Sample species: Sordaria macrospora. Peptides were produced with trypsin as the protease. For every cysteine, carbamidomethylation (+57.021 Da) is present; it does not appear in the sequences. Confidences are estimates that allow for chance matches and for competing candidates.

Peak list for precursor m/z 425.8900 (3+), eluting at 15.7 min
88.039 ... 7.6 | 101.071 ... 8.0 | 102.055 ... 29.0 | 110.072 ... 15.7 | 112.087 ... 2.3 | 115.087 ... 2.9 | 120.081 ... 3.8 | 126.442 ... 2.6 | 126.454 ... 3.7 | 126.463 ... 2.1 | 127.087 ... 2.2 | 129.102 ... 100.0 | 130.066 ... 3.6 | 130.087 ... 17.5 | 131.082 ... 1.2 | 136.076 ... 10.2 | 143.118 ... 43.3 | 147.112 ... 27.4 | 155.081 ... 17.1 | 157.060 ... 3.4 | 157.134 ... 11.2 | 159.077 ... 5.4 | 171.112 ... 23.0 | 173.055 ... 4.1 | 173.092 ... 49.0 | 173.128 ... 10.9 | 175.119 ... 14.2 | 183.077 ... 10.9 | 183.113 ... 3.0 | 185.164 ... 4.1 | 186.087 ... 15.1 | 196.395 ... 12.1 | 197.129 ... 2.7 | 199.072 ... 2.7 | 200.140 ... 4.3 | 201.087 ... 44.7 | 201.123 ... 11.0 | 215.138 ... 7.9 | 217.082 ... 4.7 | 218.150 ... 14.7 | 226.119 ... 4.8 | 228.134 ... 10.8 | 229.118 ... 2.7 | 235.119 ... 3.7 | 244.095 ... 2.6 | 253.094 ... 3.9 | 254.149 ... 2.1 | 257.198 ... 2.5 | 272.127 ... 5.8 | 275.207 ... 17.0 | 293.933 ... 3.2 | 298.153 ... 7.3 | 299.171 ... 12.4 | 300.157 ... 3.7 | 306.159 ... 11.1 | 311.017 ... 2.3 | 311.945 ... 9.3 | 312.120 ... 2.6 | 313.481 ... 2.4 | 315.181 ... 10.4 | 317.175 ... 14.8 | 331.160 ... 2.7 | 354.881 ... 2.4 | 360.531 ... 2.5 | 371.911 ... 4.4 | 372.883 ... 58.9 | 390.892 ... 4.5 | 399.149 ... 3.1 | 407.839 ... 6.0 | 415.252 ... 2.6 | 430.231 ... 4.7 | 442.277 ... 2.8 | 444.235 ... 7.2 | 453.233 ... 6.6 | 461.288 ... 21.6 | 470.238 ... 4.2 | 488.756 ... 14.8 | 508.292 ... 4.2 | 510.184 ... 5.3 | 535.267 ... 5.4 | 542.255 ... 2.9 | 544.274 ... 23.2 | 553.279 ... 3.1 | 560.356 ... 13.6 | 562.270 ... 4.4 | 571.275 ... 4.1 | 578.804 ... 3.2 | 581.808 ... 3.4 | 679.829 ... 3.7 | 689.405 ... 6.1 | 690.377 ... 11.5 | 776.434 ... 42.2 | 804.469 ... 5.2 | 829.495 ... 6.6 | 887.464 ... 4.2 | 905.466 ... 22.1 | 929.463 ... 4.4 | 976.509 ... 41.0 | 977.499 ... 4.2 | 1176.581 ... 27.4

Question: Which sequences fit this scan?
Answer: VAEAESEVWKK (confident, 99%)

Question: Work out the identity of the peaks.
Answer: 129.102 is y1-H2O; 143.118 is a2; 776.434 is y6; 976.509 is y8; 102.055 is immonium E; 147.112 is y1; 1176.581 is y10; 544.274 is y9-H2O 2+; 171.112 is b2; 905.466 is y7; 461.288 is y3; 130.087 is y1-NH3; 275.207 is y2; 488.756 is y8 2+; 560.356 is y4; 444.235 is y7-H2O 2+; 453.233 is y7 2+; 689.405 is y5; 887.464 is y7-H2O; 300.157 is b3; 553.279 is y9 2+; 257.198 is y2-H2O